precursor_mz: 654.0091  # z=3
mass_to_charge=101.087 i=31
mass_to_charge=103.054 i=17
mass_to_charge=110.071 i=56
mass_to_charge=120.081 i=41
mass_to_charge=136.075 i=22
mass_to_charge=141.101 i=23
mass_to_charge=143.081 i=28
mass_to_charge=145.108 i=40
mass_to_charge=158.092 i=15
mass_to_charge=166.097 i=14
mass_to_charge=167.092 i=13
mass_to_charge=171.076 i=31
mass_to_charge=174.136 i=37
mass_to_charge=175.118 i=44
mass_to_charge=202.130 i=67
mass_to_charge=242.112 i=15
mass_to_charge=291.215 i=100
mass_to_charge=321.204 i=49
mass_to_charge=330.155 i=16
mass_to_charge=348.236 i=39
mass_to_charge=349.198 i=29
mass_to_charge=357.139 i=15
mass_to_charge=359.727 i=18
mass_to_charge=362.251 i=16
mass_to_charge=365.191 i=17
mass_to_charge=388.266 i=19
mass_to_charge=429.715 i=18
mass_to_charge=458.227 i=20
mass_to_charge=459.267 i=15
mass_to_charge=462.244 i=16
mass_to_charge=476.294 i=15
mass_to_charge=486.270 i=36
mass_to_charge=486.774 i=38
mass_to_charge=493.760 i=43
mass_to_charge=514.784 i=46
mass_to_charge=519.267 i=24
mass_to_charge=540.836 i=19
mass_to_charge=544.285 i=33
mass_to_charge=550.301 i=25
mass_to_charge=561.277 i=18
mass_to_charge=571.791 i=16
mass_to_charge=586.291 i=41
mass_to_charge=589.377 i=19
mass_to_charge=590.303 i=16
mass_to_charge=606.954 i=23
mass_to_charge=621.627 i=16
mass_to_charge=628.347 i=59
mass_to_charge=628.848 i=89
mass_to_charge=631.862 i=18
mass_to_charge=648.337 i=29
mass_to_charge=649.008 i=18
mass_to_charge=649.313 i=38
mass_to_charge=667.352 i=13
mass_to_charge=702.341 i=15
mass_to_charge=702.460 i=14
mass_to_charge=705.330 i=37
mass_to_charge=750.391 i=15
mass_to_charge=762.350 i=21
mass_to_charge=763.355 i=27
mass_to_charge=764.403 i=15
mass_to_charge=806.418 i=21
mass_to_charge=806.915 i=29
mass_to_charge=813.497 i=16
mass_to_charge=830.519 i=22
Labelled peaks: 175.118: y_1+ +R, 586.291: y_6+, 486.270: y_8++ +P(+15.99)K(+144.10), 514.784: y_9++ +G, 550.301: y_10++ +A, 628.347: y_12++ +GV, 806.418: y_16++, 202.130: b_1+ +(+144.10)-G, 349.198: b_2+ +F, 462.244: b_3+ +P(+15.99), 519.267: b_4+ +G, 590.303: b_5+ +A, 705.330: b_6+ +D, 762.350: b_7+ +G, 158.092: y_1-NH3+, 174.136: a_1+, 321.204: a_2+, 648.337: precursor-NH3+++, 242.112: int(P(+15.99)GA), 357.139: int(P(+15.99)GAD), 120.081: imm(F), 145.108: tag ion, 486.774: y_8++ isotope, 628.848: y_12++ isotope, 806.915: y_16++ isotope
Candidate: (+144.10)-GFP(+15.99)GADGVAGP(+15.99)K(+144.10)GPAGER
Estimated probability: 80%
Other possibilities: (+144.10)-GFP(+15.99)GADGVAGPK(+144.10)GP(+15.99)AGER (10%)
Too few site-determining ions to place the modification firmly.
Taxon: Homo sapiens | Neutral mass: 1959.005 Da

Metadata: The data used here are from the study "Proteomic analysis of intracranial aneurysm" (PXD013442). The biological source of the sample is Homo sapiens. Sample conditions: material: brain vessel tissue; groups in itraq mix: control and three intracranial aneurysm subgroups (pooled). The peptides come from proteins digested with trypsin. The instrument was LTQ Orbitrap, and the fragmentation method was HCD.